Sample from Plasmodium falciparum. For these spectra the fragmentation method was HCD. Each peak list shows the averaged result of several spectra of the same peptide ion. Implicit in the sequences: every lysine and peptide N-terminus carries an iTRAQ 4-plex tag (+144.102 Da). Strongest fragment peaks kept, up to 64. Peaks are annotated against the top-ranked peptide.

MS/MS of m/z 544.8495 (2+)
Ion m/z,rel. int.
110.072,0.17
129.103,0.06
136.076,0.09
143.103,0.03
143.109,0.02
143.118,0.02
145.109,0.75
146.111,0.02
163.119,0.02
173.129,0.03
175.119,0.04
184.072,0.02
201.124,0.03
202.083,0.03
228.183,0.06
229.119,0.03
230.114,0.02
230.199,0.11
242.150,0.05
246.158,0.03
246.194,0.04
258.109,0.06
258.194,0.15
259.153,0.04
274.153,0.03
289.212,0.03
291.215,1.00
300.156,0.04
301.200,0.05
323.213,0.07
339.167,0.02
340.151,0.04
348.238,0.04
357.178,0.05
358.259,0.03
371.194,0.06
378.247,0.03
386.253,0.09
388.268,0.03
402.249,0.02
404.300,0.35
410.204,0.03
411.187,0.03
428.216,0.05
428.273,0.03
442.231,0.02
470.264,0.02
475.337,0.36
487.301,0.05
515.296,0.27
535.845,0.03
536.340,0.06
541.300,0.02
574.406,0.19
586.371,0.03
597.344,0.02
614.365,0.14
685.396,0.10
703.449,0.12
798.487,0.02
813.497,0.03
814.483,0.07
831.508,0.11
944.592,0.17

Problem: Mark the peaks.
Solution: y1 +K 291.22 | y2 +I 404.30 | y3 +A 475.34 | y4 +V 574.41 | y5 +E 703.45 | y6 +Q 831.51 | b1 +L 258.19 | b2 +Q 386.25 | b3 +E 515.30 | b4 +V 614.37 | b5 +A 685.40 | b6 +I 798.49 | y6-H2O 813.50 | y6-NH3 814.48 | b4-NH3 597.34 | a1 230.20 | a2 358.26 | a3 487.30 | a4 586.37 | precursor-H2O 2+ 535.85 | precursor-NH3 2+ 536.34 | internal EV-CO 201.12 | internal EV 229.12 | internal QE-CO 230.11 | internal QE 258.11 | internal EVA 300.16 | internal QEV-H2O 339.17 | internal QEV 357.18 | internal QEVA 428.22 | tag ion 145.11 | tag ion iso1 146.11

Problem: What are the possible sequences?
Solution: LQEVAIK
P(correct): 0.99
Competing matches: nothing close

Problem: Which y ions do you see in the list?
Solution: y1, y2, y3, y4, y5 and y6.

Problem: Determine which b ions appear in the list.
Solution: b1, b2, b3, b4, b5 and b6.